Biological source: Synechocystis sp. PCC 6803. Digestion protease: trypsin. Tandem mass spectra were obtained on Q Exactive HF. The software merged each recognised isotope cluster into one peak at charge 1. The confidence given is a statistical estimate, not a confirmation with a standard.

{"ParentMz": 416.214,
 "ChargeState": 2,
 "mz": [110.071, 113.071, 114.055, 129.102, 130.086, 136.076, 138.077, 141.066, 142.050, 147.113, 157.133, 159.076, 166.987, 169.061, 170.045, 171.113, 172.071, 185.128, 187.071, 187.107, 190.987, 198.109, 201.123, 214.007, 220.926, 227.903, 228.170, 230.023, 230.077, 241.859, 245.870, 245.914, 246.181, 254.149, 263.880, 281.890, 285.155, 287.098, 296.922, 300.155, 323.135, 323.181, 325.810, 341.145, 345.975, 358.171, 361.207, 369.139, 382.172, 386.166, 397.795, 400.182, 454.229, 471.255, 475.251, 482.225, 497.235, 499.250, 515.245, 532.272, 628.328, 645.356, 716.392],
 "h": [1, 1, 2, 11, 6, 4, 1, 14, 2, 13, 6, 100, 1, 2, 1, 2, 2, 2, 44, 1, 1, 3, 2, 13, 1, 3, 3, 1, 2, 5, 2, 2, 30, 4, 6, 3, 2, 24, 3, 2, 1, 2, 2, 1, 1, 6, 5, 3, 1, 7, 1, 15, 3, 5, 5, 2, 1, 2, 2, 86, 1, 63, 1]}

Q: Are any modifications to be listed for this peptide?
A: No, none.

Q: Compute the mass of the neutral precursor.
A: 830.413 Da, i.e. (m/z − 1.00728) × 2.

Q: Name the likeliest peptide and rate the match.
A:
1. DALGNDVK: 0.99

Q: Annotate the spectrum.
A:
  147.113 y1 +K
  246.181 y2 +V
  361.207 y3 +D
  475.251 y4 +N
  532.272 y5 +G
  645.356 y6 +L
  323.181 y6++
  716.392 y7 +A
  187.071 b2 +DA
  300.155 b3 +L
  129.102 y1-H2O
  130.086 y1-NH3
  228.170 y2-H2O
  515.245 y5-NH3
  628.328 y6-NH3
  169.061 b2-H2O
  159.076 a2
  157.133 int. AL-CO
  171.113 int. LG
  172.071 int. GN
  185.128 int. AL
  230.077 int. ND
  285.155 int. LGN
  287.098 int. GND
  386.166 int. GNDV
  400.182 int. LGND

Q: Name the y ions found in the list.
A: y1, y2, y3, y4, y5, y6 and y7.

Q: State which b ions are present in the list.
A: b2 and b3.